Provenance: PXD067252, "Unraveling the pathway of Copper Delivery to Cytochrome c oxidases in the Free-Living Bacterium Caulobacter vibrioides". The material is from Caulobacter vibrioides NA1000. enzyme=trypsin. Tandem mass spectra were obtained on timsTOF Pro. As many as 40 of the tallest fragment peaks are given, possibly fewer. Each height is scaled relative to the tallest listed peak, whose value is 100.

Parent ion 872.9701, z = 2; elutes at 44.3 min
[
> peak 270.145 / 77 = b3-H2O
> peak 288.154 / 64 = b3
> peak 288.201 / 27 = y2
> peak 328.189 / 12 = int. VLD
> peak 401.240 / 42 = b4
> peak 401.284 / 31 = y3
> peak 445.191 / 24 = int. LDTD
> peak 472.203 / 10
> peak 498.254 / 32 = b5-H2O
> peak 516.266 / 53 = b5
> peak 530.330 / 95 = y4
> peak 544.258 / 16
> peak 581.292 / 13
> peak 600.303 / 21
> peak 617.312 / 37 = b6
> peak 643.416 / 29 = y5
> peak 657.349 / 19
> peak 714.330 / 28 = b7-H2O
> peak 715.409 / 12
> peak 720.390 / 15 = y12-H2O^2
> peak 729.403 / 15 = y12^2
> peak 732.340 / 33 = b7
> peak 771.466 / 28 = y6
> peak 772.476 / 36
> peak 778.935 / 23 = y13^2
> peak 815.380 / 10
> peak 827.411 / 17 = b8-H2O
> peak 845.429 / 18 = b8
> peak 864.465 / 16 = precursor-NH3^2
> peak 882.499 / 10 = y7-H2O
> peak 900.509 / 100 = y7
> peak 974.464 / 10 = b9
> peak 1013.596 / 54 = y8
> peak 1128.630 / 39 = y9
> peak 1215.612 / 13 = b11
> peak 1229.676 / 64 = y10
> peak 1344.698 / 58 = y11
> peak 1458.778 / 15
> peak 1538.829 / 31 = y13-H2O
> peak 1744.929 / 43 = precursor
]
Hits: {"STVLDTDIEQIELLR": 0.99}
Modifications: none | Chemical formula: C75H129N19O28 | Bond coverage: 12 of 14 | Organism: Caulobacter vibrioides